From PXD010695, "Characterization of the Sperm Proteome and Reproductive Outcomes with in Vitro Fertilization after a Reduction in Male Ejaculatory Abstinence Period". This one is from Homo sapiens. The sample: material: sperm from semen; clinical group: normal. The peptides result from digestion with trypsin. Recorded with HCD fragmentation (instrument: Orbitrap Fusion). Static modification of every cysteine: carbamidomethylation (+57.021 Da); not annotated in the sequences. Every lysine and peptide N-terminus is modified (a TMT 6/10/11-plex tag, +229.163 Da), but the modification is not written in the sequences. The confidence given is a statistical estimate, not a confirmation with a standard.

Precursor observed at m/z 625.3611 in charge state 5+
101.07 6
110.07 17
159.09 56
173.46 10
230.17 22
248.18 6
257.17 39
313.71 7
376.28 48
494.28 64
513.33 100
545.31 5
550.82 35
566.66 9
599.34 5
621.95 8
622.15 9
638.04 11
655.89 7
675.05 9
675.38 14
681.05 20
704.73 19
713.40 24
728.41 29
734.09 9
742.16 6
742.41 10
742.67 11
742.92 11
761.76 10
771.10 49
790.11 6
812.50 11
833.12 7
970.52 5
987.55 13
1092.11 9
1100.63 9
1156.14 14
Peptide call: RFPLEDIPLDEKEAAQWLHK
Estimated confidence: very high
Calculated monoisotopic mass: 3121.7533 Da | Precursor error: +5.1 ppm | Share of listed intensity explained: 89% | Bonds covered: 13 of 19 | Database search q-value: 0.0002 | Organism: Homo sapiens
Fragment matches:
376.28,y1
513.33,y2
257.17,y2^2+
313.71,y3^2+
812.50,y4
566.66,y10^3+
675.05,y13^3+
987.55,b6
494.28,b6^2+
1100.63,b7
550.82,b7^2+
599.34,b8^2+
655.89,b9^2+
713.40,b10^2+
638.04,b12^3+
681.05,b13^3+
704.73,b14^3+
1092.11,b15^2+
728.41,b15^3+
1156.14,b16^2+
771.10,b16^3+
833.12,b17^3+
970.52,b6-17
621.95,p-17^5+
101.07,imm Q
110.07,imm H
159.09,imm W
230.17,intact tag
622.15,p-17^5+ iso1
675.38,y13^3+ iso1